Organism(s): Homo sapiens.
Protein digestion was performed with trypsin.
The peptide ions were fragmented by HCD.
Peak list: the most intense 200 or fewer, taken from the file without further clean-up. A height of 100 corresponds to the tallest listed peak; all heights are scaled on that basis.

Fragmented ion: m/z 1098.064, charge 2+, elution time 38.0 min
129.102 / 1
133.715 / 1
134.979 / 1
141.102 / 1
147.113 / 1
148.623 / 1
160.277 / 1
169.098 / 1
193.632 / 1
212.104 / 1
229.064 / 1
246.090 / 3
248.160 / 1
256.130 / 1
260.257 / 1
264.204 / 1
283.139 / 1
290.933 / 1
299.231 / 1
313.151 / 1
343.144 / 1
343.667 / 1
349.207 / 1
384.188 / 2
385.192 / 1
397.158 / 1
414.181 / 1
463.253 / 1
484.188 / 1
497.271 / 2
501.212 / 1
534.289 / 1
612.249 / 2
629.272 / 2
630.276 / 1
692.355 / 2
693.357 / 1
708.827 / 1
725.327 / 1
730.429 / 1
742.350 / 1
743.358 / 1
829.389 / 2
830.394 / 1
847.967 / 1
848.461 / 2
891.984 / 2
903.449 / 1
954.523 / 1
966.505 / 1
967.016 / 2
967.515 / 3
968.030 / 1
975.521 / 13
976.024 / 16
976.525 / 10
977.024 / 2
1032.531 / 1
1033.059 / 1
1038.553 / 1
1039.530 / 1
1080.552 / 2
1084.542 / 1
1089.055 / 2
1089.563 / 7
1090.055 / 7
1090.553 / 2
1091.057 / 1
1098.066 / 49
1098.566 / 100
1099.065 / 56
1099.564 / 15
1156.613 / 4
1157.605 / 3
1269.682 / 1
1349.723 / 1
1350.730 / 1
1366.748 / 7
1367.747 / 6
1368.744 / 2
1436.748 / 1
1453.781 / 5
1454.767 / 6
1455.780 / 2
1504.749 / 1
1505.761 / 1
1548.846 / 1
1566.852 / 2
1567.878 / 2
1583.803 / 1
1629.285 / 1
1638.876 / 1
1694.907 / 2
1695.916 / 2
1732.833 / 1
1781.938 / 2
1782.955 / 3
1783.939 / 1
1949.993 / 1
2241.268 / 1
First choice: MNPASGALSPLPRPNGTANTTK
Certainty: confident, 99%
Modified residues: none; Chemical formula: C92H155N29O31S; Calculated monoisotopic mass: 2194.1165 Da; Bonds covered: 17 of 21; Source protein: AMMECR1-like protein (AMMECR1L, Q6DCA0); Residues: 79-100; Protein's organism: Homo sapiens; Precursor neutral mass: 2194.113 Da
Fragment annotation: 129.102 (y1-H2O+), 141.102 (PA-CO internal), 147.113 (y1+), 169.098 (PA internal), 212.104 (NP internal), 229.064 (b2-NH3+), 246.090 (b2+), 248.160 (y2+), 256.130 (PAS internal), 283.139 (NPA internal), 313.151 (PASG internal), 343.144 (b3+), 349.207 (y3+), 384.188 (PASGA internal), 385.192 (PASGA internal M+1), 397.158 (b4-NH3+), 414.181 (b4+), 463.253 (y4+), 484.188 (b5-NH3+), 497.271 (PASGAL internal), 501.212 (b5+), 534.289 (y5+), 612.249 (b7-NH3+), 629.272 (b7+), 630.276 (b7+ M+1), 692.355 (y7+), 693.357 (y7+ M+1), 725.327 (b8-NH3+), 742.350 (b8+), 743.358 (b8+ M+1), 829.389 (b9+), 830.394 (b9+ M+1), 847.967 (y17++), 903.449 (y9+), 966.505 (y20-H2O++), 967.016 (y20-NH3++), 967.515 (y20-NH3++ M+1), 975.521 (y20++), 976.024 (y20++ M+1), 976.525 (y20++ M+2), 977.024 (y20++ M+3), 1032.531 (y21++), 1039.530 (b11+), 1089.055 (precursor-H2O++), 1089.563 (precursor-NH3++), 1098.066 (precursor++), 1098.566 (precursor++ M+1), 1099.065 (precursor++ M+2), 1099.564 (precursor++ M+3), 1156.613 (y11+), 1269.682 (y12+), 1349.723 (y13-NH3+), 1350.730 (y13-NH3+ M+1), 1366.748 (y13+), 1367.747 (y13+ M+1), 1368.744 (y13+ M+2), 1436.748 (y14-NH3+), 1453.781 (y14+), 1548.846 (y15-H2O+), 1566.852 (y15+), 1694.907 (y17+), 1695.916 (y17+ M+1), 1781.938 (y18+), 1782.955 (y18+ M+1)